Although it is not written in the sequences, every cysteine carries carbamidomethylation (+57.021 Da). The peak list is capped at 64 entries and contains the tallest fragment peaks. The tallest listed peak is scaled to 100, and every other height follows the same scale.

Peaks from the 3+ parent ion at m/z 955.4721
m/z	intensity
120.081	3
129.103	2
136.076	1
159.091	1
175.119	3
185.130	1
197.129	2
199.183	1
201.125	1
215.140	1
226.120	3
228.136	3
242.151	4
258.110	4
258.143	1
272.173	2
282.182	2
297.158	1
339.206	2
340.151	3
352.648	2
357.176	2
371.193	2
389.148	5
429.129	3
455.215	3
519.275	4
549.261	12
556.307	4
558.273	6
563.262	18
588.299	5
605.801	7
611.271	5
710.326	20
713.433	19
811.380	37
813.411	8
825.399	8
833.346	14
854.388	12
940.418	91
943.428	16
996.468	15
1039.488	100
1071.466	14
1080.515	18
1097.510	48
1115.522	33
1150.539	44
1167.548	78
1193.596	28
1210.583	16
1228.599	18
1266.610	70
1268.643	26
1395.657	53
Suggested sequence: EAEGKIDEAATILQEVQVETFGAMER
Match confidence: 90%
Elemental formula: C122H198N32O45S; Monoisotopic mass: 2863.3910 Da; Share of listed intensity explained: 80%; Taxon: Toxoplasma gondii; Order not shown by the fragments: E1-A9, A10-T11, L13-Q14, G22-E25
What each peak is: 120.081 F immonium, 175.119 y1, 197.129 internal-TI-H2O, 215.140 internal-TI, 228.136 internal-VQ, 242.151 internal-LQ, 258.110 internal-QE, 357.176 internal-QEV, 371.193 internal-LQE, 389.148 internal-GAME, 549.261 b11-H2O++, 558.273 b11++, 563.262 y5, 605.801 b12-H2O++, 710.326 y6, 811.380 y7, 854.388 b8-H2O, 940.418 y8, 943.428 b9, 996.468 b10-H2O, 1039.488 y9, 1097.510 b11-H2O, 1115.522 b11, 1150.539 y10-NH3, 1167.548 y10, 1210.583 b12-H2O, 1228.599 b12, 1266.610 y11, 1395.657 y12

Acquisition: Organisms in this study: Homo sapiens and Toxoplasma gondii RH. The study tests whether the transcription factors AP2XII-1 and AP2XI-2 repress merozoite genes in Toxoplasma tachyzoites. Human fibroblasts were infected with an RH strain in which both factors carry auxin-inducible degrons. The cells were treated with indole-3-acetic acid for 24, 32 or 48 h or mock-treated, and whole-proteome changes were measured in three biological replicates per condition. The sample: strain: RH AP2XII-1 mAID / AP2XI-2 mAID; material: infected human foreskin fibroblast cells; genotype: AP2XII-1 and AP2XI-2 conditional double knockdown (auxin-inducible degron); treatment: indole-3-acetic acid (AP2 depletion); time: 48 h; medium: DMEM with 10% fetal bovine serum. Peptides were produced with trypsin as the protease. Note that the instrument was Q Exactive HF.